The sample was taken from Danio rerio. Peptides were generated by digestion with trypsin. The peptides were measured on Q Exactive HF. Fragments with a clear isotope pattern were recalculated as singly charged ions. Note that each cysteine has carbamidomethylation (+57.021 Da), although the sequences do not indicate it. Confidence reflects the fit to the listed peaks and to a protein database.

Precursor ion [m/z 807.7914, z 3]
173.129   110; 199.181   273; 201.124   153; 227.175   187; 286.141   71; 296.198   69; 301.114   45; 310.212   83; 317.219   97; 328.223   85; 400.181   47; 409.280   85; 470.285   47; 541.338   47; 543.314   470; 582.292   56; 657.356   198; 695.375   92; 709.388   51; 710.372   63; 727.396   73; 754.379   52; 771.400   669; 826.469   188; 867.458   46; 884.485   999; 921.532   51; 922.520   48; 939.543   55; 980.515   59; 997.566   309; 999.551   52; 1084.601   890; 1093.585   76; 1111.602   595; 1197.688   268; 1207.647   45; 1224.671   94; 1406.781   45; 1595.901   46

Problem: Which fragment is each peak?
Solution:
884.485 y8
1084.601 y10
771.400 y7
1111.602 b11
543.314 y5
997.566 y9
199.181 a2
1197.688 y11
657.356 y6
826.469 b8
227.175 b2
201.124 internal TV
173.129 internal TV-CO
317.219 y3
328.223 b3
409.280 b4-H2O
310.212 b3-H2O
1093.585 b11-H2O
727.396 b7
286.141 internal GEV
710.372 b7-NH3
939.543 b9
754.379 y7-NH3
921.532 b9-H2O
709.388 b7-H2O
922.520 b9-NH3
400.181 internal VNGE
541.338 b5
1595.901 y15
867.458 y8-NH3
1406.781 b14-H2O
1207.647 b12-NH3
301.114 internal NGE

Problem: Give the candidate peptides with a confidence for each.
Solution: IITVNGEVLGDILSILNNPEGIK
Confidence: 0.99

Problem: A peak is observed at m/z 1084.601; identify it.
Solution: The ion at m/z 1084.601 is y10, corresponding to the last 10 residues (SILNNPEGIK), charge 1+.

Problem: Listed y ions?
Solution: y3, y5, y6, y7, y8, y9, y10, y11 and y15.